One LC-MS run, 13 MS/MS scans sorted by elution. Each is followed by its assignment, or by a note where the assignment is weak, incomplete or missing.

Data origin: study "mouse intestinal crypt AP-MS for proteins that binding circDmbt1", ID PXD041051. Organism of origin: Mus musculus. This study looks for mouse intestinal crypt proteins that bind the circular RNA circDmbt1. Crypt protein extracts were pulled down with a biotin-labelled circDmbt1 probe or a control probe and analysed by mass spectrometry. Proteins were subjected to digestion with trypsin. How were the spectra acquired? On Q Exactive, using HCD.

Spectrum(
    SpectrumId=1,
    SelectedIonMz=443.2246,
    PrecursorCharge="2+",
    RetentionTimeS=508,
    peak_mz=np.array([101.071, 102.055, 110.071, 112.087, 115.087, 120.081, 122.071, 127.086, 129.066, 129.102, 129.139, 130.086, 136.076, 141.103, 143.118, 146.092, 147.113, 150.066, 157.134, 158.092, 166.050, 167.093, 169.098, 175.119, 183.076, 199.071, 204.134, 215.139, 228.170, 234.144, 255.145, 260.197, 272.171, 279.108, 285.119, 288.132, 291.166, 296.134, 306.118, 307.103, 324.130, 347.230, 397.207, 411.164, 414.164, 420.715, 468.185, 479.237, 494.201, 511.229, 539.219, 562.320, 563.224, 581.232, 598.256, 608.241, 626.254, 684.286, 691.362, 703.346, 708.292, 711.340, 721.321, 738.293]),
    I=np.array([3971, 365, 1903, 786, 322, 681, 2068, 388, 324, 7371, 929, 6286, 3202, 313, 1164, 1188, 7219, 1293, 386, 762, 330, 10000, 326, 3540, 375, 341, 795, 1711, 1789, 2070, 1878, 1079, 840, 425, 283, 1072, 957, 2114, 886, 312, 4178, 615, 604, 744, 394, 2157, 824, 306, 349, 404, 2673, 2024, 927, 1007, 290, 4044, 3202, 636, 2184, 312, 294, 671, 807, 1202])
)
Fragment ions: {"101.071": "int GA-CO", "102.055": "immonium E", "110.071": "immonium H", "129.066": "int GA", "129.102": "y(1)-H2O", "130.086": "y(1)-NH3", "147.113": "y(1)", "167.093": "a(1)", "260.197": "y(2)", "296.134": "a(2)", "306.118": "b(2)-H2O", "324.130": "b(2)", "347.230": "y(3)", "411.164": "b(3)", "468.185": "b(4)", "511.229": "a(5)", "539.219": "b(5)", "562.320": "y(6)", "598.256": "a(6)", "608.241": "b(6)-H2O", "626.254": "b(6)", "691.362": "y(7)", "721.321": "b(7)-H2O"}
Rank 1: [Carbamidomethyl]-HESGASIK [about even]; else H[Carbamidomethyl]ESGASIK [less likely]
These differ only in where the modification sits.

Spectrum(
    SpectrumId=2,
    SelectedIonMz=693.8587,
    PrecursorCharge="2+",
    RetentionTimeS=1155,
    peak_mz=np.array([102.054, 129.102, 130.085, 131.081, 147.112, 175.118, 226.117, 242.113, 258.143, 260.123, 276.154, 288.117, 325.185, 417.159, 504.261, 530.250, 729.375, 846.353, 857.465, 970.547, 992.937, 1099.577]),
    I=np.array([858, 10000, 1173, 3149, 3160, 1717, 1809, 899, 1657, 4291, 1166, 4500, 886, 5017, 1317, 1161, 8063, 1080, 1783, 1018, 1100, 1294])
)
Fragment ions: {"102.054": "immonium E", "129.102": "y(1)-H2O", "130.085": "y(1)-NH3", "131.081": "a(1)", "147.112": "y(1)", "226.117": "int PQ", "258.143": "y(2)-H2O", "260.123": "a(2)", "276.154": "y(2)", "288.117": "b(2)", "325.185": "int PQV", "417.159": "b(3)", "504.261": "y(4)", "530.250": "b(4)", "729.375": "y(6)", "857.465": "y(7)", "970.547": "y(8)", "1099.577": "y(9)"}
Rank 1: [Carbamidomethyl]-TEELKPQVEEK [more likely than not]; else TE[Carbamidomethyl]ELKPQVEEK [less likely]
These differ only in where the modification sits.

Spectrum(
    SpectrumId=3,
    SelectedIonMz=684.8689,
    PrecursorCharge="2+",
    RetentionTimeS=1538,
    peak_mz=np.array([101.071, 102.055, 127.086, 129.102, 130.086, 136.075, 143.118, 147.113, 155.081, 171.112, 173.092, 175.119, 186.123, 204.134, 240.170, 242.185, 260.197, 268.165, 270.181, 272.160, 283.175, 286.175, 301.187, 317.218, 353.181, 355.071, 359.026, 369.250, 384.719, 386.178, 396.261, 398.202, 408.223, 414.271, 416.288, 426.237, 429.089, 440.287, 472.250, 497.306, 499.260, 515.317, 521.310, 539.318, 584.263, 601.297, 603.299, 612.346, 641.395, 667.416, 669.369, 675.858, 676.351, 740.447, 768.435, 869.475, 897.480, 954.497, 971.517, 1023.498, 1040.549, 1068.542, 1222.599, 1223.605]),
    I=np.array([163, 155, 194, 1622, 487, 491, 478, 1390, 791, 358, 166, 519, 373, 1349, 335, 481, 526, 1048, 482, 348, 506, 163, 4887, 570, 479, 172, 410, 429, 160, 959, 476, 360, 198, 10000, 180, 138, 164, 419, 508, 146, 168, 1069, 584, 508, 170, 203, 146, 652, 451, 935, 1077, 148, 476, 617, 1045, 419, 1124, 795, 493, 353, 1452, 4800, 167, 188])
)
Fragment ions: {"102.055": "immonium E", "127.086": "int PG-CO", "129.102": "y(1)-H2O", "130.086": "y(1)-NH3", "143.118": "int IG-CO", "147.113": "y(1)", "155.081": "int PG", "171.112": "int IG", "186.123": "y(2)-H2O", "204.134": "y(2)", "270.181": "int IGV", "283.175": "y(3)-H2O", "301.187": "y(3)", "384.719": "b(7)²⁺", "386.178": "b(3)", "398.202": "y(4)-NH3", "472.250": "y(5)", "499.260": "b(4)", "584.263": "y(6)-NH3", "601.297": "y(6)", "603.299": "b(12)-NH3²⁺", "612.346": "b(5)", "669.369": "b(6)", "675.858": "p-H2O²⁺", "676.351": "p-NH3²⁺", "768.435": "b(7)", "897.480": "b(8)", "954.497": "b(9)", "1040.549": "a(10)", "1068.542": "b(10)", "1222.599": "b(12)", "1223.605": "b(12) 13C"}
Rank 1: [Carbamidomethyl]-RGDIIGVEGNPGK [less likely]; else RGD[Carbamidomethyl]IIGVEGNPGK [less likely]
These differ only in where the modification sits.

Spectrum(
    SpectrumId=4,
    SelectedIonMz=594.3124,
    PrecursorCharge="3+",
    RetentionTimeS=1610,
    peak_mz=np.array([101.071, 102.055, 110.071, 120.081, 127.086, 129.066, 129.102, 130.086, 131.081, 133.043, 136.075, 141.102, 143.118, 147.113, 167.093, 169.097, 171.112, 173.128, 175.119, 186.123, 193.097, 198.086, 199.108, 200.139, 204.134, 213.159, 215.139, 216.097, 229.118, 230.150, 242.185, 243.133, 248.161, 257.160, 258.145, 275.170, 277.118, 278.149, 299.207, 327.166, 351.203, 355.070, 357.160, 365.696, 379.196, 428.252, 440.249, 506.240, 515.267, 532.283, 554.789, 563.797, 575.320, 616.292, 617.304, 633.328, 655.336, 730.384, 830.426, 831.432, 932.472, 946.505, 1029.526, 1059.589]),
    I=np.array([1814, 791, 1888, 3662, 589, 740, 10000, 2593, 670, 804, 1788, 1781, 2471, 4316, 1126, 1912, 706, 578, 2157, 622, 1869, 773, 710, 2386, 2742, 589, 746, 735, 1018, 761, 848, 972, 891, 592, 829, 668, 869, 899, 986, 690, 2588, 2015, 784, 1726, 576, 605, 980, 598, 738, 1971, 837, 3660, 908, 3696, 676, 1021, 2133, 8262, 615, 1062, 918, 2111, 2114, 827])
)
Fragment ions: {"101.071": "immonium Q", "141.102": "a(2)", "169.097": "b(2)", "175.119": "y(1)", "258.145": "int GIS", "327.166": "b(4)", "365.696": "y(7)²⁺", "440.249": "b(5)", "515.267": "y(10)²⁺", "532.283": "y(5)", "554.789": "y(11)-H2O²⁺", "563.797": "y(11)²⁺", "633.328": "y(6)", "655.336": "b(7)", "730.384": "y(7)", "831.432": "y(8)", "932.472": "y(9)", "1029.526": "y(10)"}
Rank 1: PATGISQPPTTPTGQATR [almost certain]

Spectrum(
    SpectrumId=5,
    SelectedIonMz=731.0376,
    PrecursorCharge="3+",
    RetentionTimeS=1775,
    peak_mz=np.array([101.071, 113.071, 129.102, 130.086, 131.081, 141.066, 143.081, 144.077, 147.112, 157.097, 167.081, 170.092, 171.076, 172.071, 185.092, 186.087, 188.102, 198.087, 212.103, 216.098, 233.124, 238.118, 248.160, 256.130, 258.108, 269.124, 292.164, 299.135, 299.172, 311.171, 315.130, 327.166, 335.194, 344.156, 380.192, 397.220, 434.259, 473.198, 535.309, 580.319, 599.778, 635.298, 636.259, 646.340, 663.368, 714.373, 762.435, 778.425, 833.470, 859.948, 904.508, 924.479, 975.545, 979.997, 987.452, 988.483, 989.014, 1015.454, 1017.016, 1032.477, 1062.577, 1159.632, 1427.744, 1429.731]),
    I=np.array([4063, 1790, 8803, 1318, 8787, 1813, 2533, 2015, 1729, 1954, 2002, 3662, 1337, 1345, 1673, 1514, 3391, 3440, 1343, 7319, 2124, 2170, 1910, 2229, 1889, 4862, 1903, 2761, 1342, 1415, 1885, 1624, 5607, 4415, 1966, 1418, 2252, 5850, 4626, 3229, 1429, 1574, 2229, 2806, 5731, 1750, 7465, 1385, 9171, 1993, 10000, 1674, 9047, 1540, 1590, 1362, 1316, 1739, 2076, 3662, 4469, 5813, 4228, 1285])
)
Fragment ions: {"101.071": "immonium Q", "129.102": "y(1)-H2O", "130.086": "y(1)-NH3", "131.081": "a(1)", "143.081": "int AA", "144.077": "int GN-CO", "147.112": "y(1)", "157.097": "int PS-CO", "167.081": "int PS-H2O", "172.071": "int GN", "185.092": "int PS", "186.087": "int GQ", "188.102": "a(2)", "198.087": "b(2)-H2O", "212.103": "int NP", "216.098": "b(2)", "238.118": "int PSA-H2O", "248.160": "y(2)", "256.130": "int PSA", "258.108": "int QE", "269.124": "int PGN", "292.164": "int YK", "299.135": "int NPS", "299.172": "int AVQ", "315.130": "int GQE", "327.166": "int PSAA", "335.194": "y(3)", "344.156": "b(3)", "397.220": "int KPGN", "434.259": "y(4)", "473.198": "b(4)", "535.309": "y(5)", "580.319": "y(12)²⁺", "599.778": "b(11)-H2O²⁺", "635.298": "b(12)-H2O²⁺", "636.259": "b(5)", "646.340": "y(6)-NH3", "663.368": "y(6)", "714.373": "y(15)²⁺", "762.435": "y(7)", "778.425": "y(16)²⁺", "833.470": "y(8)", "859.948": "y(17)²⁺", "904.508": "y(9)", "924.479": "y(18)²⁺", "975.545": "y(10)", "979.997": "y(19)-NH3²⁺", "1015.454": "b(9)-NH3", "1017.016": "y(20)²⁺", "1032.477": "b(9)", "1062.577": "y(11)", "1159.632": "y(12)", "1427.744": "y(15)"}
Rank 1: [Carbamidomethyl]-TGQEYKPGNPSAAAVQTVSTK [highly likely]

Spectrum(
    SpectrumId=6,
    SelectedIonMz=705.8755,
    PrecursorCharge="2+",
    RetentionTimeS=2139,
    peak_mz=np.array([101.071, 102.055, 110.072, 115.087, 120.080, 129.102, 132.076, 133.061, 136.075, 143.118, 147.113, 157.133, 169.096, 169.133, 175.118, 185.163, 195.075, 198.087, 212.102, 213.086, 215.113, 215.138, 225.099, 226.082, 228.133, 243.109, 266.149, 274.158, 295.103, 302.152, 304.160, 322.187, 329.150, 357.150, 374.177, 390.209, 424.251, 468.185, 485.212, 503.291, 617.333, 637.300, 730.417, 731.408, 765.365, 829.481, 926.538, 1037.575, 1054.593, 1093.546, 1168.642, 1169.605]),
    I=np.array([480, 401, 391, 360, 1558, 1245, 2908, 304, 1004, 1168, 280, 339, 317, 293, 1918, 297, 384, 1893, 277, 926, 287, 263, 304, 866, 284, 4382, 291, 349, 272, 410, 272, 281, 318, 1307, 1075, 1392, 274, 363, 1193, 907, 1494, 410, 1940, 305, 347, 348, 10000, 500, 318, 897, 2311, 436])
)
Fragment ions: {"101.071": "immonium Q", "175.118": "y(1)", "215.113": "a(2)", "215.138": "int IT", "225.099": "b(2)-H2O", "226.082": "b(2)-NH3", "228.133": "int LN", "243.109": "b(2)", "329.150": "a(3)", "357.150": "b(3)", "390.209": "y(3)", "424.251": "int PVLN", "468.185": "b(4)-NH3", "485.212": "b(4)", "503.291": "y(4)", "617.333": "y(5)", "730.417": "y(6)", "829.481": "y(7)", "926.538": "y(8)", "1037.575": "y(9)-NH3", "1054.593": "y(9)", "1168.642": "y(10)"}
Rank 1: [Carbamidomethyl]-GQNQPVLNITNR [more likely than not]

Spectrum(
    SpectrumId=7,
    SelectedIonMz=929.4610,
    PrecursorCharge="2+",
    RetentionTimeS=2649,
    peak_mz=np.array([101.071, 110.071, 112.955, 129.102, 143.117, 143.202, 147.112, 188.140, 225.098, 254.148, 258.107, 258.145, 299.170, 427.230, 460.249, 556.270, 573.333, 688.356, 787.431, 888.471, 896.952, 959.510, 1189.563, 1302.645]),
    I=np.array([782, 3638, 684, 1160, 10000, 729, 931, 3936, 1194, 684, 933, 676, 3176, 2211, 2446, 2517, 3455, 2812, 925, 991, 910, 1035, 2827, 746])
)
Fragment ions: {"101.071": "immonium Q", "129.102": "y(1)-H2O", "143.117": "a(1)", "147.112": "y(1)", "258.107": "int QE", "258.145": "y(2)-NH3", "299.170": "b(2)", "427.230": "b(3)", "460.249": "y(4)", "556.270": "b(4)", "573.333": "y(5)", "688.356": "y(6)", "787.431": "y(7)", "888.471": "y(8)", "959.510": "y(9)", "1189.563": "y(11)", "1302.645": "y(12)"}
Rank 1: [Carbamidomethyl]-LQQELDDATVDLGQQK [more likely than not]

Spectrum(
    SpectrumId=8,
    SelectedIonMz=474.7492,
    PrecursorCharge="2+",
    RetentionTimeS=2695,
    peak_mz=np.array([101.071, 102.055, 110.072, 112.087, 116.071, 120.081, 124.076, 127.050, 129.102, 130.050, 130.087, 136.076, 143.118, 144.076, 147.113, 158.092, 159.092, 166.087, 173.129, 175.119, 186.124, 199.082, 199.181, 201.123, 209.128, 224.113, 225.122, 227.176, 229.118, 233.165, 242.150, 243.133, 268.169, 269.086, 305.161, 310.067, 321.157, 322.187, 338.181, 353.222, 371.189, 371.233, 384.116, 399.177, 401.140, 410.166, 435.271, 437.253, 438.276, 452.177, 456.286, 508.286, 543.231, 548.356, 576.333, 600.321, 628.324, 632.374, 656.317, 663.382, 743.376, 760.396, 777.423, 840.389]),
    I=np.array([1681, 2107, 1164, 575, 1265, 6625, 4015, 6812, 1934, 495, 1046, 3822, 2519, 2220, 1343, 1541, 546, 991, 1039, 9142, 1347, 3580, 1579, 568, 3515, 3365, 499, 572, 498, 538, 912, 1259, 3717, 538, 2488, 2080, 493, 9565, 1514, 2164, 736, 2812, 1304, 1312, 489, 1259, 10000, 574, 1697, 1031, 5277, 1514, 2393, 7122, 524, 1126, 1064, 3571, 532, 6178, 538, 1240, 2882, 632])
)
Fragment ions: {"112.087": "immonium R-NH3", "120.081": "immonium F", "144.076": "a(1)", "158.092": "y(1)-NH3", "175.119": "y(1)", "199.181": "int LL-CO", "201.123": "int DL-CO", "227.176": "int LL", "229.118": "int DL", "269.086": "b(2)-NH3", "305.161": "y(2)-NH3", "322.187": "y(2)", "384.116": "b(3)-NH3", "401.140": "b(3)", "435.271": "y(3)", "548.356": "y(4)", "663.382": "y(5)", "760.396": "y(6)-NH3", "777.423": "y(6)"}
Rank 1: [Carbamidomethyl]-NNDLLFR [highly likely]

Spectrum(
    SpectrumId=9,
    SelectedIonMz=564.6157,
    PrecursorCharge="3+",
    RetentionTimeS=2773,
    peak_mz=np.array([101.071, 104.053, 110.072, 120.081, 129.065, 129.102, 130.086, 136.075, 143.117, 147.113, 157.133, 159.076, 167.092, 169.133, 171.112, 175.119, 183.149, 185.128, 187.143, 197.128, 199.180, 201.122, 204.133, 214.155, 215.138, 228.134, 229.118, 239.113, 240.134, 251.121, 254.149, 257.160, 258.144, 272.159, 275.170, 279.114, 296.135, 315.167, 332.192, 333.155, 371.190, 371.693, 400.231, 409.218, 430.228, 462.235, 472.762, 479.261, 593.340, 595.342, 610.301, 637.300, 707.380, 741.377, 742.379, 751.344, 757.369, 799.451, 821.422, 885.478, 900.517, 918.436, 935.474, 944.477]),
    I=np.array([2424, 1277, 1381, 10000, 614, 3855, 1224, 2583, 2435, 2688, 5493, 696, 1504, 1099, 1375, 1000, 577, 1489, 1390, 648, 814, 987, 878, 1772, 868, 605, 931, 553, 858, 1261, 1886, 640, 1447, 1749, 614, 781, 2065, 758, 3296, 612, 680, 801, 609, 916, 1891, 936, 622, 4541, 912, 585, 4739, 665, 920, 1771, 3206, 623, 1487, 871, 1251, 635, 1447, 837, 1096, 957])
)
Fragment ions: {"101.071": "immonium Q", "104.053": "immonium M", "110.072": "immonium H", "120.081": "immonium F", "129.102": "y(1)-H2O", "130.086": "y(1)-NH3", "147.113": "y(1)", "157.133": "a(2)", "185.128": "b(2)", "187.143": "int IT-CO", "197.128": "int IT-H2O", "215.138": "int IT", "228.134": "int LN", "240.134": "y(4)²⁺", "251.121": "int FM-CO", "257.160": "y(2)-H2O", "258.144": "y(2)-NH3", "275.170": "y(2)", "279.114": "int FM", "296.135": "int TH[Carbamidomethyl]", "315.167": "y(3)-NH3", "332.192": "y(3)", "333.155": "int FGQ", "409.218": "int ITH[Carbamidomethyl]", "462.235": "y(4)-NH3", "479.261": "y(4)", "593.340": "b(5)", "610.301": "y(5)", "707.380": "b(6)", "757.369": "y(6)", "821.422": "b(7)", "918.436": "b(8)-NH3", "935.474": "b(8)"}
Rank 1: AITH[Carbamidomethyl]LNNNFMFGQK [more likely than not]; else [Carbamidomethyl]-AITHLNNNFMFGQK [less likely]
These differ only in where the modification sits.

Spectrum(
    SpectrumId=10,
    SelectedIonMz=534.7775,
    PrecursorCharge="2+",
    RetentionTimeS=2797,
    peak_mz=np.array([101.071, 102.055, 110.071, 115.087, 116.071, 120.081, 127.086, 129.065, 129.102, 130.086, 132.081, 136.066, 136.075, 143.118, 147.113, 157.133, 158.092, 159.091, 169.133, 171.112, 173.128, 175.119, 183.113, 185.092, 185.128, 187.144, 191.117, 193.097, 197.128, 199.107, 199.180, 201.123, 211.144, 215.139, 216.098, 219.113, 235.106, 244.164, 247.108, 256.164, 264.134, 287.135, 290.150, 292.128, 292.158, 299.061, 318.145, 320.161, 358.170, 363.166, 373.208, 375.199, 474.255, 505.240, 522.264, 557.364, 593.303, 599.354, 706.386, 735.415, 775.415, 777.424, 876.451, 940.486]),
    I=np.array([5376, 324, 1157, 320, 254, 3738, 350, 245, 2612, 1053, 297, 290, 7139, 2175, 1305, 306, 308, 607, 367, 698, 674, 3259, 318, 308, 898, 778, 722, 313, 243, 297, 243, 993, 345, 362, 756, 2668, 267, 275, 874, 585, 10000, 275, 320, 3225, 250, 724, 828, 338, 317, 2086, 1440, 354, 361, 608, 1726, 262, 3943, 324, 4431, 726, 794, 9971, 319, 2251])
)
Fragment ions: {"101.071": "a(1)", "102.055": "immonium E", "120.081": "immonium F", "129.065": "b(1)", "136.075": "immonium Y", "157.133": "int AL-CO", "158.092": "y(1)-NH3", "175.119": "y(1)", "185.128": "int AL", "191.117": "int AF-CO", "219.113": "int AF", "235.106": "int YA", "256.164": "int ALA", "264.134": "a(2)", "287.135": "y(2)-NH3", "290.150": "int AFA", "292.128": "b(2)", "358.170": "y(3)-NH3", "363.166": "b(3)", "375.199": "y(3)", "505.240": "y(4)-NH3", "522.264": "y(4)", "593.303": "y(5)", "706.386": "y(6)", "777.424": "y(7)", "940.486": "y(8)"}
Rank 1: [Carbamidomethyl]-AYALAFAER [highly likely]

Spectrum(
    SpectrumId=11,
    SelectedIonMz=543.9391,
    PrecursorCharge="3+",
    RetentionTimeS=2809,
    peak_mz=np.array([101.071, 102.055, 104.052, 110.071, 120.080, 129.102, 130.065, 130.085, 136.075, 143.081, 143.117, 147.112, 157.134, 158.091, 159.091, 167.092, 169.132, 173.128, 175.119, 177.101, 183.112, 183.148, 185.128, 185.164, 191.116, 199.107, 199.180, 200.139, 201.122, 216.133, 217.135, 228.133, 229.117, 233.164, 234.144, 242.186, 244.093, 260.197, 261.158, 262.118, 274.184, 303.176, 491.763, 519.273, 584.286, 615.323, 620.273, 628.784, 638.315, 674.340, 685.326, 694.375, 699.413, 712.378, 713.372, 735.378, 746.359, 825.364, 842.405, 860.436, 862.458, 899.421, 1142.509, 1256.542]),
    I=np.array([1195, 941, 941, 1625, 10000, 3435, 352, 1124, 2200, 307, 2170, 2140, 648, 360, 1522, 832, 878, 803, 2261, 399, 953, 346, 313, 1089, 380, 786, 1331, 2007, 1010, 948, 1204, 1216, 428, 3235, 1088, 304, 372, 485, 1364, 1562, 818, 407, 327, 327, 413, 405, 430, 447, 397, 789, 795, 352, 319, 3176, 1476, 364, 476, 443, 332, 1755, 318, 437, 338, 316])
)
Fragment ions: {"102.055": "immonium E", "110.071": "immonium H", "120.080": "immonium F", "129.102": "y(1)-H2O", "130.085": "y(1)-NH3", "147.112": "y(1)", "159.091": "immonium W", "216.133": "y(2)-H2O", "233.164": "a(2)", "234.144": "y(2)", "261.158": "b(2)", "519.273": "y(5)", "620.273": "y(10)-NH3²⁺", "628.784": "y(10)²⁺", "685.326": "y(11)²⁺", "713.372": "b(6)-H2O", "899.421": "y(7)", "1142.509": "y(9)", "1256.542": "y(10)"}
Rank 1: LFINNEWH[Carbamidomethyl]DAVSK [about even]; else LFINNE[Carbamidomethyl]WHDAVSK [less likely]
These differ only in where the modification sits.

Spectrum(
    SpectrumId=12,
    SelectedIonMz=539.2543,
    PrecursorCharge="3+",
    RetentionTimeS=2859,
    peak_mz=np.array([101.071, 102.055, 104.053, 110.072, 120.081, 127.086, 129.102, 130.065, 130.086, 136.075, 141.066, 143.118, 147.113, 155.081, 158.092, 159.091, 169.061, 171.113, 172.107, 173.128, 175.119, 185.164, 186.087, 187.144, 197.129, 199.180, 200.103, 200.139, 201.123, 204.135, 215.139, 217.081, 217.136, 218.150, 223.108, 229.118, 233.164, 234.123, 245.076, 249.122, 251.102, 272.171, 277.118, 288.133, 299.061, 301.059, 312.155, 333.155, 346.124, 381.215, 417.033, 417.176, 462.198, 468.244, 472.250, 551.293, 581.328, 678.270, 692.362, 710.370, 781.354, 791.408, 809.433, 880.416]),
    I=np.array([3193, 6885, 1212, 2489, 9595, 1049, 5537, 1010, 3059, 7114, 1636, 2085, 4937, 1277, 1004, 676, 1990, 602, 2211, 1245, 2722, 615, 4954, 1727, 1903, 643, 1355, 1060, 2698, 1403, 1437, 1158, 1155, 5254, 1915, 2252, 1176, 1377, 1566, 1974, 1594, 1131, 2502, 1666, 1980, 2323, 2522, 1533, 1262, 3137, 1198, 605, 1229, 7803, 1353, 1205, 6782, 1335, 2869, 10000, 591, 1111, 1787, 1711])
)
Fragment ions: {"102.055": "immonium E", "120.081": "immonium F", "129.102": "y(1)-H2O", "130.086": "y(1)-NH3", "136.075": "immonium Y", "147.113": "y(1)", "158.092": "a(2)", "169.061": "b(2)-NH3", "186.087": "b(2)", "200.139": "y(2)-H2O", "201.123": "y(2)-NH3", "217.081": "int TD", "218.150": "y(2)", "223.108": "int SY-CO", "229.118": "int EV", "245.076": "int DE", "249.122": "int FE-CO", "251.102": "int SY", "277.118": "int FE", "333.155": "b(3)", "346.124": "int ETD", "381.215": "y(3)", "462.198": "b(4)", "468.244": "y(4)", "581.328": "y(5)", "678.270": "b(6)", "692.362": "y(6)-H2O", "710.370": "y(6)", "809.433": "y(7)"}
Rank 1: ANFETDEVELSYAK [almost certain]

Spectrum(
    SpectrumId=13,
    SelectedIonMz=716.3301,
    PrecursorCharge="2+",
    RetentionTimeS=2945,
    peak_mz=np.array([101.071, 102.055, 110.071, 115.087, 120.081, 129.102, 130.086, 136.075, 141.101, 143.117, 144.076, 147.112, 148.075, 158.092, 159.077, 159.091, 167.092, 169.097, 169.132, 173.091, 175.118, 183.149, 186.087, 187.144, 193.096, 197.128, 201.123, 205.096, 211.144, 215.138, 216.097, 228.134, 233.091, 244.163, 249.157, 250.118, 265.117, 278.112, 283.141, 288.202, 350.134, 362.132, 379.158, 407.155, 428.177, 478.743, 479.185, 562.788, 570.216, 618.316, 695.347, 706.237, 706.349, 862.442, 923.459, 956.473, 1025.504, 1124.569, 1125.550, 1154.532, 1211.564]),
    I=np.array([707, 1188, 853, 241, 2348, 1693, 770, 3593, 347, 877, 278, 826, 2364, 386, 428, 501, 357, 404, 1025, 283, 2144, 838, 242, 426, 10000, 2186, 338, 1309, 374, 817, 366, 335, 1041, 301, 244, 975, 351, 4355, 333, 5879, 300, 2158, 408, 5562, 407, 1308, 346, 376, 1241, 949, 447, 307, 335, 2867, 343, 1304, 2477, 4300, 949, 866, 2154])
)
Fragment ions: {"102.055": "immonium E", "120.081": "immonium F", "136.075": "immonium Y", "158.092": "y(1)-NH3", "159.077": "int GT", "175.118": "y(1)", "193.096": "a(1)", "216.097": "int GTG", "250.118": "a(2)", "278.112": "b(2)", "288.202": "y(2)", "350.134": "int GEY", "379.158": "a(3)", "407.155": "b(3)", "428.177": "int PGTGD", "570.216": "b(4)", "618.316": "y(6)", "862.442": "y(8)", "1025.504": "y(9)", "1154.532": "y(10)", "1211.564": "y(11)"}
Rank 1: [Carbamidomethyl]-YGEYFPGTGDLR [highly likely]